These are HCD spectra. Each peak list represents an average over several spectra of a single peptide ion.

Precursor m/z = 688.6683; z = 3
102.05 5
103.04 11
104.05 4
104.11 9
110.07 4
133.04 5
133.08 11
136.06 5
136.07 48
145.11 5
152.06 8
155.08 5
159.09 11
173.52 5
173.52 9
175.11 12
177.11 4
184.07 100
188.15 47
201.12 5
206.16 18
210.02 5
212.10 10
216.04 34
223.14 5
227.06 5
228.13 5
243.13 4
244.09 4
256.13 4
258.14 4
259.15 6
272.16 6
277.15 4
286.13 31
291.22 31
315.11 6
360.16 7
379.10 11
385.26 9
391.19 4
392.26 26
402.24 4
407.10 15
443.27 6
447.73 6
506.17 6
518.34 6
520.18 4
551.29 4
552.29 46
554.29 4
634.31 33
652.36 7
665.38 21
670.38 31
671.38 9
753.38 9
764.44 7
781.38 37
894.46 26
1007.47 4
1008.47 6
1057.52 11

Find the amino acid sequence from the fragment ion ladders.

The precursor, m/z 688.6683 with charge state 3+, has neutral mass 2062.983 Da.

From the C-terminus, the y series, with water plus one proton (19.018) as its origin:
y1 291.22: +272.20 = K(+144.10)
y2 392.26: +101.04 = T
y? 552.29: +160.03 = a gap that may be C + G (this step gives no order)
y? 665.38: +113.09 = L/I
y? 764.44: +99.06 = V
y? 1007.47: +243.03 = Y(+79.97)
From: last y ion; to: whole peptide (MH+); difference: 1056.52 = a gap that this step does not resolve

Reading the b ions from the N-terminus, with a proton (1.007) as the start:
b1 259.15: +258.14 = N with the terminal +144.10
b? 634.31: +375.16 = a gap that this step does not resolve
b? 781.38: +147.07 = F
b? 894.46: +113.08 = L/I
b? 1057.52: +163.06 = Y

Sequence with mass gaps: [iTRAQ4plex]-N{375.16}FLYY[Phospho]VL{160.03}TK[iTRAQ4plex]. Leu and Ile weigh the same, so both are written L.

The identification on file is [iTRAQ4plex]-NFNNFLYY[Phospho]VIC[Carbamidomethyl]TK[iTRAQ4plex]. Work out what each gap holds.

FNN weighs 375.154, for the gap of 375.16.
C[Carbamidomethyl] weighs 160.031, for the gap of 160.03.
Peptide mass: 2062.983 Da (calculated).

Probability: 0.98
Peak assignments:
ion	m/z
C(cam) immonium	133.04
Y immonium	136.07
cleaved tag	145.11
Y(ph) immonium	216.04
b1	259.15
y1	291.22
y2	392.26
int(YY[Phospho]V)	506.17
int(LYY[Phospho])	520.18
y3	552.29
b4	634.31
y4	665.38
a5	753.38
y5	764.44
b5	781.38
b6	894.46
y6	1007.47
b7	1057.52